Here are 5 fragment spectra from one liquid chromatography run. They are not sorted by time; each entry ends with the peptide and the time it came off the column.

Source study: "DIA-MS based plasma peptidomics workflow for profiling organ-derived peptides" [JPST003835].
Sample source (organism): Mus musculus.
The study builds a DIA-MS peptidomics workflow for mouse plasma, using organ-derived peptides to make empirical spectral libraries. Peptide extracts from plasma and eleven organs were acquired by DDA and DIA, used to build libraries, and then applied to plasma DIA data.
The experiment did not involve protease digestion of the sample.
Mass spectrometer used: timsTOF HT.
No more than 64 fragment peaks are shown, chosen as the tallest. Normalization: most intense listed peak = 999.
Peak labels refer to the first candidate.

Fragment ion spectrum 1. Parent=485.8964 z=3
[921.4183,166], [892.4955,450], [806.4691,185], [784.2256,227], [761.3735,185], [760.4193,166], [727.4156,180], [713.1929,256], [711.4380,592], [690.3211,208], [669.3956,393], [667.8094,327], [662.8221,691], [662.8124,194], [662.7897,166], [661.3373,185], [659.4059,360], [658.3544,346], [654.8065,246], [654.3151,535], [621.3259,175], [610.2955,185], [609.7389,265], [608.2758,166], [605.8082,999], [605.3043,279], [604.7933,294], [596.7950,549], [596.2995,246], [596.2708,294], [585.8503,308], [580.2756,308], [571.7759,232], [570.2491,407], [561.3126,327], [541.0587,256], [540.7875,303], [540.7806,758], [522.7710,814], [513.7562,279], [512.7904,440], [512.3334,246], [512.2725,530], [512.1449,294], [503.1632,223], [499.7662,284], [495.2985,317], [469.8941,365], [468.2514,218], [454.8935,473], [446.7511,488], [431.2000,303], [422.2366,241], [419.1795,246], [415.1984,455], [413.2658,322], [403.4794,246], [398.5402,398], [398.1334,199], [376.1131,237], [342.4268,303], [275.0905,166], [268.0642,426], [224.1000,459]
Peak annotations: b3 at 376.1131; y3 at 422.2366; y7++ at 446.7511; y8++ at 512.2725; y9++ at 540.7875; y4-NH3 at 561.3126; y10-H2O++ at 596.2995; y10-NH3++ at 596.7950; y10++ at 605.3043; y11-NH3++ at 654.3151; y11++ at 662.8221; y7 at 892.4955
Interpretation: MDEGMSQVRKQF
Reliability: high
Close rivals: none in contention
Retention time: 16.0 min

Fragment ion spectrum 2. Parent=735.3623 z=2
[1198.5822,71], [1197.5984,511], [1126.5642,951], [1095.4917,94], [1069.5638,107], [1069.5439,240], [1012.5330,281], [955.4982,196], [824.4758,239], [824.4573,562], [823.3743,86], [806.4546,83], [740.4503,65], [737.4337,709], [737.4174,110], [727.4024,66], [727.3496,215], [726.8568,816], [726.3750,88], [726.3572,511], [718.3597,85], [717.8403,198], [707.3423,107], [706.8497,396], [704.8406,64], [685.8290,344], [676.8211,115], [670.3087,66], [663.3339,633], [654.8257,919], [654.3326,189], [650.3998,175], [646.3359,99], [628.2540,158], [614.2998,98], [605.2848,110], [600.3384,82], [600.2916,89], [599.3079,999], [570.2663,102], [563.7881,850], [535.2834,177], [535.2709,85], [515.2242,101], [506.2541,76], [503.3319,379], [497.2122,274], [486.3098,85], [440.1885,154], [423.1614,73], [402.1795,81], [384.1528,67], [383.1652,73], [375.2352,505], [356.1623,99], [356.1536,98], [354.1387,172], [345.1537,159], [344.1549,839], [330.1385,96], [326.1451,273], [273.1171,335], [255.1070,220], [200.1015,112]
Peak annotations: internal-QA at 200.1015; b3-H2O at 255.1070; b3 at 273.1171; b4-H2O at 326.1451; b4 at 344.1549; y3 at 375.2352; b5-H2O at 383.1652; b5-NH3 at 384.1528; b6-H2O at 440.1885; y4-NH3 at 486.3098; b7-H2O at 497.2122; y4 at 503.3319; b7 at 515.2242; y10++ at 535.2709; y11++ at 563.7881; y12++ at 599.3079; b8-H2O at 628.2540; y5 at 650.3998; y13-H2O++ at 654.3326; y13-NH3++ at 654.8257; y13++ at 663.3339; b14++ at 676.8211; y14++ at 706.8497; precursor-H2O++ at 726.3572; precursor-NH3++ at 726.8568; y6 at 737.4337; y7-H2O at 806.4546; y7 at 824.4573; y8 at 955.4982; y9 at 1012.5330; y10 at 1069.5439; b12 at 1095.4917; y11 at 1126.5642; y12 at 1197.5984
Interpretation: GSQAGGGMSSFKTRV
Reliability: high
Close rivals: none in contention
Retention time: 13.9 min

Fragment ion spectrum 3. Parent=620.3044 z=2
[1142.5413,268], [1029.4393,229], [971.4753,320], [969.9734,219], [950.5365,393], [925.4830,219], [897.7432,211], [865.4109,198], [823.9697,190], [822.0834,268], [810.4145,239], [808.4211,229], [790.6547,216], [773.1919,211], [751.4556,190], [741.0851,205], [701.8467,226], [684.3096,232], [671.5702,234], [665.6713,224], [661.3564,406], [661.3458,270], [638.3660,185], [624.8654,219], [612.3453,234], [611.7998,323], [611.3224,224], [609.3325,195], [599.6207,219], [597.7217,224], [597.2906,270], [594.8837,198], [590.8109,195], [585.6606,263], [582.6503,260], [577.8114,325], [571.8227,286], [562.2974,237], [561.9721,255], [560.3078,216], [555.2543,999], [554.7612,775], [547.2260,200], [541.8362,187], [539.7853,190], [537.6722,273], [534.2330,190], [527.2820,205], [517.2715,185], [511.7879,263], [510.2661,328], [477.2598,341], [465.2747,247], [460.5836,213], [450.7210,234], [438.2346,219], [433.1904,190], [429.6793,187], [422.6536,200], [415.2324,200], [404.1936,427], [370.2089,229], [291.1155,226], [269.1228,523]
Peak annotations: b3 at 269.1228; b11++ at 554.7612; y6 at 560.3078; precursor-NH3++ at 611.7998; y7 at 661.3564; y8 at 808.4211; b8 at 865.4109; y9 at 971.4753; y11 at 1142.5413
Interpretation: PGNYFTKGGADL
Reliability: high
Close rivals: none in contention
Retention time: 21.4 min

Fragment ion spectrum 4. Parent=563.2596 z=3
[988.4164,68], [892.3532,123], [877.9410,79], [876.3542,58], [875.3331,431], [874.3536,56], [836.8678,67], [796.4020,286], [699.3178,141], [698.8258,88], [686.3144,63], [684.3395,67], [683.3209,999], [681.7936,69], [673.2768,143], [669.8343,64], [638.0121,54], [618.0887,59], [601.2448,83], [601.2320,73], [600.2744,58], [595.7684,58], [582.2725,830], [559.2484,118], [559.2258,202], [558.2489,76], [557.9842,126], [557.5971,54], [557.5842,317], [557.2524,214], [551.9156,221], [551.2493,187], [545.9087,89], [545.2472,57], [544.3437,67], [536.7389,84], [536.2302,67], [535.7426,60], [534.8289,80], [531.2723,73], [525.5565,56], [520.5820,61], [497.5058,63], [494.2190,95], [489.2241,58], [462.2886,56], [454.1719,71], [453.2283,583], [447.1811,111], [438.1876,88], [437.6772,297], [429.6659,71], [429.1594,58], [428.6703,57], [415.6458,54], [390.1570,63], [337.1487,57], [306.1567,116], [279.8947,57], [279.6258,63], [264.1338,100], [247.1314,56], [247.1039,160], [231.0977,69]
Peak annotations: internal-TE at 231.0977; a2 at 264.1338; b4-H2O++ at 279.6258; y2 at 306.1567; b7-H2O++ at 437.6772; y3 at 453.2283; internal-HNSD at 454.1719; b8-H2O++ at 494.2190; precursor-H2O+++ at 557.2524; precursor-NH3+++ at 557.5842; b4-H2O at 558.2489; b4-NH3 at 559.2258; y4 at 582.2725; b5-NH3 at 673.2768; y5 at 683.3209; y11++ at 698.8258; y6 at 796.4020; b7-H2O at 874.3536; b7-NH3 at 875.3331; b7 at 892.3532; b8-NH3 at 988.4164
Interpretation: QYFHNSDLTEFMR
Reliability: high
Close rivals: none in contention
Retention time: 29.0 min

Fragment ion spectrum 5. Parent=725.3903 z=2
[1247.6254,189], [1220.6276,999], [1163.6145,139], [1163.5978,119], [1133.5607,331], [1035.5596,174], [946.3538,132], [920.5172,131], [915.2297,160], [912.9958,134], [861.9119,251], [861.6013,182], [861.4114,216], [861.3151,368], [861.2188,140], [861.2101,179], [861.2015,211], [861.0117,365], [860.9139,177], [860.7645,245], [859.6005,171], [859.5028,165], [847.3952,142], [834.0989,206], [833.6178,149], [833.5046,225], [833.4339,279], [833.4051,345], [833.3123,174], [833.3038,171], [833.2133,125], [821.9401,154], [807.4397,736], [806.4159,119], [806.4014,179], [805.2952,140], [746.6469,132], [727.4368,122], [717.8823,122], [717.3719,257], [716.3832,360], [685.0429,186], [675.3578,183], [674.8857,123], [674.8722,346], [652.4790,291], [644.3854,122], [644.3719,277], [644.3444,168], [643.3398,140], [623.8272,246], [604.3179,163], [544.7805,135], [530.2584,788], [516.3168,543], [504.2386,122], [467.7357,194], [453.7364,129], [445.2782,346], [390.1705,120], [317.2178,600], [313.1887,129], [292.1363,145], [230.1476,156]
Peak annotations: b2 at 230.1476; internal-AQL at 313.1887; y3 at 317.2178; y4 at 445.2782; b9++ at 467.7357; y5 at 516.3168; b6 at 530.2584; y10-H2O++ at 544.7805; b12++ at 623.8272; b7 at 643.3398; y6 at 644.3719; y13++ at 674.8722; precursor-H2O++ at 716.3832; b8 at 806.4014; y7 at 807.4397; y8 at 920.5172; y9 at 1035.5596; b11 at 1133.5607; y11 at 1163.5978; y12 at 1220.6276
Interpretation: TKGGADLYQAQLKG
Reliability: high
Close rivals: none in contention
Retention time: 14.1 min